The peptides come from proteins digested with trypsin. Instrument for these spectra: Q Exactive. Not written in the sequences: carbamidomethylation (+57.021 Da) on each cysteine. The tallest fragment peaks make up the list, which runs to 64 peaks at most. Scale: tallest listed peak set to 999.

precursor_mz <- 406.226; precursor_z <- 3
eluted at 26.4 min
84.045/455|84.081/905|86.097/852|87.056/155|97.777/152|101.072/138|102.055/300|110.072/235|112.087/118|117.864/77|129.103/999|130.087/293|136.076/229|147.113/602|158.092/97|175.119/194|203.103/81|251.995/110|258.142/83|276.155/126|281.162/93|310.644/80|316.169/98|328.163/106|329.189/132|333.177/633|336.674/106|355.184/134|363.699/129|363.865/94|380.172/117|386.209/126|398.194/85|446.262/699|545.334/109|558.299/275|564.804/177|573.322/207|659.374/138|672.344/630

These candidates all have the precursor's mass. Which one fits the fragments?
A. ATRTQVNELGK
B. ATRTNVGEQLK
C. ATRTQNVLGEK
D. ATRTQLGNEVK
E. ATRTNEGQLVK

Option: C; peptide: ATRTQNVLGEK. The matched b and y ions number 7 for A, 3 for B, 12 for C, 5 for D and 3 for E.

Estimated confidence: near certain, 99%
Fragment assignments: 147.113 = y1+, 276.155 = y2+, 333.177 = y3+, 446.262 = y4+, 545.334 = y5+, 659.374 = y6+, 573.322 = y10++, 329.189 = b3+, 558.299 = b5+, 672.344 = b6+, 336.674 = b6++, 386.209 = b7++, 129.103 = y1-H2O+, 130.087 = y1-NH3+, 258.142 = y2-H2O+, 564.804 = y10-NH3++, 328.163 = b6-NH3++, 84.045 = immonium E-H2O, 84.081 = immonium K-NH3, 86.097 = immonium L/I, 87.056 = immonium N, 101.072 = immonium Q, 102.055 = immonium E, 112.087 = immonium R-NH3